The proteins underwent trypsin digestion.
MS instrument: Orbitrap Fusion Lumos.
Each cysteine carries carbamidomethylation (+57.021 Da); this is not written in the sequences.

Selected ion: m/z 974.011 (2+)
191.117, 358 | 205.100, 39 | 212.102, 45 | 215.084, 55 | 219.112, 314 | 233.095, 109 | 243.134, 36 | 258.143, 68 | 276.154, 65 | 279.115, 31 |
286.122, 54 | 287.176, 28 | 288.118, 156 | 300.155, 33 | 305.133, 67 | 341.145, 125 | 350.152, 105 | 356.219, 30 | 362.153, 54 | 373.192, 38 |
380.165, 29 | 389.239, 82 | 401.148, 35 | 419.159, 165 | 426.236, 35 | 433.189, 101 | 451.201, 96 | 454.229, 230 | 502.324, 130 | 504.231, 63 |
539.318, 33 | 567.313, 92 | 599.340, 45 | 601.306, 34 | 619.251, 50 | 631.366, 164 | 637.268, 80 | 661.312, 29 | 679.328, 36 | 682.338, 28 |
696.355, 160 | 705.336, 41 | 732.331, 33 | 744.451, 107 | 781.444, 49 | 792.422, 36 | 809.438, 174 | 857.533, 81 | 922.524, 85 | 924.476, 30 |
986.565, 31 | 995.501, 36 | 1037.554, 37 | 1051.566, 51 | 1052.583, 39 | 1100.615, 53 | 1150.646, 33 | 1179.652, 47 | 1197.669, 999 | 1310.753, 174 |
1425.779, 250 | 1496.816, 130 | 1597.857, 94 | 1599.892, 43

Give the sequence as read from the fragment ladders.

Precursor m/z 974.011 at 2+ works out to 1946.007 Da neutral mass.

y series, C-terminal residue first, counted from water plus a proton (19.018):
y2 276.154: +257.136 = a gap (could be A + W, or E + K, or R + T, in either order)
y3 389.239: +113.085 = L/I
y4 502.324: +113.085 = L/I
y5 631.366: +129.042 = E
y6 744.451: +113.085 = L/I
y7 857.533: +113.082 = L/I
y8 986.565: +129.032 = E
y9 1100.615: +114.050 = N
y10 1197.669: +97.054 = P
y11 1310.753: +113.084 = L/I
y12 1425.779: +115.026 = D
y13 1496.816: +71.037 = A
y14 1597.857: +101.041 = T
From the last y ion to the intact peptide (MH+): 349.16 = a gap (could be W + Y, in either order)

b ladder from the N-terminus, baseline proton = 1.007:
b2 219.112: +218.105 = a gap (could be A + F, in either order)
b3 350.152: +131.040 = M
b4 451.201: +101.049 = T
b ion 637.268: +186.067 = a gap (could be W, or A + D, or E + G, in either order)

Combined: <218.105>MTADLPNELLELL<257.136>. These steps give only the mass of each gap. Leu and Ile weigh the same, so both are written L.

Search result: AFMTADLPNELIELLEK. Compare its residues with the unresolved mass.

Gap 218.105 -> AF (218.106)
Gap 257.136 -> EK (257.138)
The whole peptide comes to 1946.007 Da, against 1946.007 measured.

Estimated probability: 99%
Explained peaks: {"a2+": 191.117, "internal MT-CO": 205.100, "internal PN": 212.102, "internal MT-H2O": 215.084, "b2+": 219.112, "internal MT": 233.095, "internal EL": 243.134, "y2-H2O+": 258.143, "y2+": 276.154, "internal FM": 279.115, "internal TAD": 288.118, "internal ADL": 300.155, "internal PNE": 341.145, "b3+": 350.152, "internal ELI": 356.219, "internal FMT-H2O": 362.153, "internal FMT": 380.165, "y3+": 389.239, "internal MTAD": 419.159, "b4-H2O+": 433.189, "b4+": 451.201, "internal LPNE": 454.229, "y4+": 502.324, "b5-H2O+": 504.231, "internal PNELI": 567.313, "y10++": 599.340, "b6-H2O+": 619.251, "y5+": 631.366, "b6+": 637.268, "internal PNELIE": 696.355, "b7-H2O+": 732.331, "y6+": 744.451, "y7+": 857.533, "y8+": 986.565, "y9+": 1100.615, "y10-H2O+": 1179.652, "y10+": 1197.669, "y11+": 1310.753, "y12+": 1425.779, "y13+": 1496.816, "y14+": 1597.857}